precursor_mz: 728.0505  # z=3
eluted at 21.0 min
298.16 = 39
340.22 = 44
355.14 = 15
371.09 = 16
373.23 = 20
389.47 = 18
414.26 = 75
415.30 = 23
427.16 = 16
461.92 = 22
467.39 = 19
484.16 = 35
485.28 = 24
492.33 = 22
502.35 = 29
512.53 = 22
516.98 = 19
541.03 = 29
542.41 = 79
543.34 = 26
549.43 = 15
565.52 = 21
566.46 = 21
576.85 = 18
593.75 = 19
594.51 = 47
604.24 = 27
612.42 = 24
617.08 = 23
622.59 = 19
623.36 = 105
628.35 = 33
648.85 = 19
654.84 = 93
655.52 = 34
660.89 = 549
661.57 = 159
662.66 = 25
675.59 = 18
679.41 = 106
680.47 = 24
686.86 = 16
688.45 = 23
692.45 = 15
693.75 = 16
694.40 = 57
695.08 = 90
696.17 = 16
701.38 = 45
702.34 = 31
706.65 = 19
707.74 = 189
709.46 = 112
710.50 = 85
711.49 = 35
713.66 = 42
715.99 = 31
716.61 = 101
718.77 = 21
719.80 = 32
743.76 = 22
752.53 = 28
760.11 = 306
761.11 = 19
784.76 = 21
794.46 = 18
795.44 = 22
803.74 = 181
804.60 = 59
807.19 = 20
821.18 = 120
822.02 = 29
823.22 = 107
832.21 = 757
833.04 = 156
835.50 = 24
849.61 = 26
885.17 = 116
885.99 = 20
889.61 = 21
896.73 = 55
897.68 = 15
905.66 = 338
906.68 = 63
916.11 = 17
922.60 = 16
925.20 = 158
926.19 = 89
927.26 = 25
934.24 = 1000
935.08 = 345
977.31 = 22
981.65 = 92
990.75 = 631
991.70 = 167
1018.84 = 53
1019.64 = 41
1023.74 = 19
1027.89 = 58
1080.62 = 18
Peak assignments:
414.26  y4
542.41  y6
679.41  y7
835.50  y9
512.53  y11++
541.03  y12++
760.11  y16++
803.74  y17++
832.21  y18++
905.66  y19++
934.24  y20++
623.36  y20+++
990.75  y21++
660.89  y21+++
752.53  b16++
821.18  b17++
849.61  b18++
885.17  b19++
823.22  y18-H2O++
298.16  b3-H2O
415.30  y4 isotope
543.34  y6 isotope
680.47  y7 isotope
Peptide call: TTIGFGSPNRAGTSGVHGAPLGK (confident)
PTMs: none; Calculated monoisotopic mass: 2181.1291 Da; Error: +0.3 ppm; Explained intensity: 57%; Backbone bonds with an ion: 13 of 22; Organism: Bacillus subtilis; Residues the ladder does not order: P8-A11, T13-S14, G15-V16, P20-K23

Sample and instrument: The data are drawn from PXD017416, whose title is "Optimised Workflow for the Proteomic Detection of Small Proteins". Taxonomy: Bacillus subtilis subsp. subtilis str. 168. Experimental condition: strain: 168 trp+; material: cells (intracellular proteins); extract: Lys-C digest; method: LTQ Orbitrap Elite, CID. Precursors were fragmented using CID. Fragment masses are of low resolution, good to about 0.5 m/z.